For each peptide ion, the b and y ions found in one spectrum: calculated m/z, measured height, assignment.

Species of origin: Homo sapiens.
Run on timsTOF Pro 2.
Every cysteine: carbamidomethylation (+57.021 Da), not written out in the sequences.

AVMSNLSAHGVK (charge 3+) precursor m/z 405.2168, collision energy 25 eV
(303.203,44)(y3)  (356.211,48)(y7++)  (413.233,30)(y8++)  (440.262,62)(y4)  (456.224,22)(b9++)  (456.749,36)(y9++)  (503.228,33)(b5)  (511.299,36)(y5)
(598.331,100)(y6)  (711.415,40)(y7)  (825.458,51)(y8)  (912.490,33)(y9)

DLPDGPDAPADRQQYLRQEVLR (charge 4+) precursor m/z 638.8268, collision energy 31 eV
(602.844,69)(y9++)  (644.373,79)(y5)  (744.923,100)(y11++)  (1018.993,75)(b18++)  (1056.551,72)(y18++)

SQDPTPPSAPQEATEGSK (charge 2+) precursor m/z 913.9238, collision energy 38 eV
(291.166,100)(y3)  (331.125,59)(b3)  (420.209,55)(y4)  (428.178,71)(b4)  (521.257,31)(y5)  (529.225,81)(b5)  (626.278,36)(b6)  (723.331,40)(b7)
(810.363,34)(b8)  (881.400,74)(b9)  (946.448,46)(y9)  (1017.485,13)(y10)  (1104.517,17)(y11)  (1201.570,61)(y12)  (1298.622,53)(y13)  (1496.723,42)(y15)

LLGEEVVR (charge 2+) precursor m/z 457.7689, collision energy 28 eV
(373.256,22)(y3)  (502.298,32)(y4)  (631.341,5)(y5)  (688.362,100)(y6)  (801.446,41)(y7)